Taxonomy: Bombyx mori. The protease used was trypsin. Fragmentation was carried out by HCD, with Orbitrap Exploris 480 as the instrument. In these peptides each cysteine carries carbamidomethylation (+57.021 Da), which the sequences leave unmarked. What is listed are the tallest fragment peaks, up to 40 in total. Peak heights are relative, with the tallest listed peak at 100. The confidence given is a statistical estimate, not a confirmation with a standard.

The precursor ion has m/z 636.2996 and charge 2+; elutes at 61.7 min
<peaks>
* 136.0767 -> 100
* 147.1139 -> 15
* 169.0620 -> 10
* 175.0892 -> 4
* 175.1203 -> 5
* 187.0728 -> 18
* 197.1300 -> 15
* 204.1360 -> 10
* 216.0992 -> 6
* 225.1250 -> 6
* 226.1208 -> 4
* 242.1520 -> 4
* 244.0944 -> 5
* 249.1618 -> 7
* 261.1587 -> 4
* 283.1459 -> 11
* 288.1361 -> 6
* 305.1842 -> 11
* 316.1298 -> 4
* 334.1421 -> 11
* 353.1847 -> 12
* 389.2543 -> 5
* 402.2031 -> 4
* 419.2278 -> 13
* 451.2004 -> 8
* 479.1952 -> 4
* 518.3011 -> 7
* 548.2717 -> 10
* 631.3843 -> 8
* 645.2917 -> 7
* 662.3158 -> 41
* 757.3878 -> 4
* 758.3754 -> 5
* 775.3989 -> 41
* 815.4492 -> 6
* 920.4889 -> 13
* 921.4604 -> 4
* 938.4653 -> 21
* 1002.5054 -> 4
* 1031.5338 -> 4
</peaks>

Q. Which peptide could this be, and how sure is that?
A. EGFYLNENTGK
P(correct): 99%

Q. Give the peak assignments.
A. immonium Y (136.0767) | y(6) (662.3158) | y(7) (775.3989) | y(8) (938.4653) | b(2) (187.0728) | y(1) (147.1139) | y(4) (419.2278) | y(3) (305.1842) | b(3) (334.1421) | y(2) (204.1360) | b(2)-H2O (169.0620) | y(5) (548.2717) | y(6)-NH3 (645.2917) | int(NT) (216.0992) | y(7)-NH3 (758.3754) | int(NE) (244.0944) | b(3)-H2O (316.1298) | y(7)-H2O (757.3878) | y(4)-NH3 (402.2031) | b(4)-H2O (479.1952)

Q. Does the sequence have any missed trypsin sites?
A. No site was missed.

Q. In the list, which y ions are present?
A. y1, y2, y3, y4, y5, y6, y7 and y8.

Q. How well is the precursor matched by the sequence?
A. The m/z calculates to 636.2988, so the error is +1.3 ppm.

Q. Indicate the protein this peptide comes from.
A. Zonadhesin-like (A0A8R2R4Q9), residues 244 to 254.